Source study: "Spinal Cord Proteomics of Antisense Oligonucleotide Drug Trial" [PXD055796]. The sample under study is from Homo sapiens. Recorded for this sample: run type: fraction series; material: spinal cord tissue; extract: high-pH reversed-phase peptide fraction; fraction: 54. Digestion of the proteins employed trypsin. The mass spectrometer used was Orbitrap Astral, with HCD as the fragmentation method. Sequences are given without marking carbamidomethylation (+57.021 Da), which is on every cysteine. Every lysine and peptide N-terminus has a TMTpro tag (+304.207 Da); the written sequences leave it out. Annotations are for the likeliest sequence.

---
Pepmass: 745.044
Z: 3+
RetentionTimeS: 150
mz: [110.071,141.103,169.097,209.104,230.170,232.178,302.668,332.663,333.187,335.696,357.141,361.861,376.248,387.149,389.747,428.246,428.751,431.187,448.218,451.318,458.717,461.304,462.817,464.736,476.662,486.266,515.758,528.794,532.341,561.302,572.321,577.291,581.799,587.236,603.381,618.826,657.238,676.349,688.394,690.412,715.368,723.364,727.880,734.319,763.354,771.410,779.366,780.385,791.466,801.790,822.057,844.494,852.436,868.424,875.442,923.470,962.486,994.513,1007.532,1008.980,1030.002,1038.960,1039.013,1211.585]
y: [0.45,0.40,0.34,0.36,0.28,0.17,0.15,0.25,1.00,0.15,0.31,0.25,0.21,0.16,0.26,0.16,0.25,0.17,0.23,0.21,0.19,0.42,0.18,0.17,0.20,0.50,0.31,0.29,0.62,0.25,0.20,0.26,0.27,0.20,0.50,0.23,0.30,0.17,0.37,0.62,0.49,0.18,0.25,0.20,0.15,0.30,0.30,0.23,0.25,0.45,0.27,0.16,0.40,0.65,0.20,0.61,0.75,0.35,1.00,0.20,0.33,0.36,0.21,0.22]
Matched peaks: 333.187 = y3; 1007.532 = b8; 532.341 = b3; 690.412 = b5; 923.470 = y9-CH4SO; 603.381 = b4; 715.368 = y7-CH4SO; 110.071 = imm(H); 461.304 = b2; 852.436 = y8-CH4SO; 994.513 = y10-CH4SO; 1030.002 = b19++; 779.366 = y7; 791.466 = b6; 727.880 = b13++; 561.302 = y5; 448.218 = y4; 458.717 = y8++; 431.187 = y4-NH3; 763.354 = y15-H2O++
Candidate sequences:
1. GVAASTTDPAAAHAM[Oxidation]LDSAR	99%
Mods: oxidation on M15
Formula: C86[13C]7H154N26[15N]2O33S
Share of listed intensity explained: 42%
Bond coverage: 12 of 19
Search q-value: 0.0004
Protein's organism: Homo sapiens
Measured neutral mass: 2232.110 Da